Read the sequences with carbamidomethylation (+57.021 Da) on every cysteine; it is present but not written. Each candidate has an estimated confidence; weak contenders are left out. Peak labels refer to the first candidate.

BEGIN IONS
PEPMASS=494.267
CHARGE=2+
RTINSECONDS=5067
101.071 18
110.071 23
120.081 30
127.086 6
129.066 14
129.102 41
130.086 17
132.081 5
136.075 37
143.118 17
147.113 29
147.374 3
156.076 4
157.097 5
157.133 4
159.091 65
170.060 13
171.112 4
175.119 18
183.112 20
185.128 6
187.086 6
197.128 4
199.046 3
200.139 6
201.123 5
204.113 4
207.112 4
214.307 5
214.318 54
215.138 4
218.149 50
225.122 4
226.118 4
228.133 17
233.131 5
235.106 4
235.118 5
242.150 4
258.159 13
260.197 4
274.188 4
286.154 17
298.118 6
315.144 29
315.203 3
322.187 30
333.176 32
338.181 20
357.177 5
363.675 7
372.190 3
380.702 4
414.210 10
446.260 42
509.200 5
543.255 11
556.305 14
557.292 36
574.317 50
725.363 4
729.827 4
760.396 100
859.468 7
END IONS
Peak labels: 101.071 -> a2, 129.066 -> b2, 129.102 -> y1-H2O, 130.086 -> y1-NH3, 143.118 -> int. AV-CO, 147.113 -> y1, 159.091 -> imm W, 171.112 -> int. AV, 200.139 -> a3, 201.123 -> y2-NH3, 218.149 -> y2, 228.133 -> b3, 242.150 -> int. QL, 258.159 -> int. VW-CO, 286.154 -> int. VW, 315.144 -> int. WQ, 333.176 -> y3, 357.177 -> int. QLD, 372.190 -> y6-NH3^2+, 380.702 -> y6^2+, 414.210 -> b4, 446.260 -> y4, 543.255 -> int. WQLD, 556.305 -> y5-H2O, 557.292 -> y5-NH3, 574.317 -> y5, 760.396 -> y6, 859.468 -> y7
Best match: GAVWQLDAK
Est. probability: 99%
Close rivals: none
Modifications: none; Elemental formula: C45H70N12O13; Calculated monoisotopic mass: 986.5185 Da; Matched intensity: 64%; Bond coverage: 7 of 8; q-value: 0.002; Observed mass: 986.519 Da; Residues the ladder does not order: G1-A2

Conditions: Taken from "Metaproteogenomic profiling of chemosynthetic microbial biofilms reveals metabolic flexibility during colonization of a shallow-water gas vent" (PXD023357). Sample details: organism: microbial mat metagenome (Epsilon- and Gammaproteobacteria); material: filamentous microbial biofilm; setting: shallow-water marine gas vent, about 3 m depth; extract: total protein, Laemmli buffer and urea, in-gel trypsin digest; method: label-free nanoLC-MS/MS, C18, Q Exactive HF, data-dependent acquisition. Digestion was done with trypsin.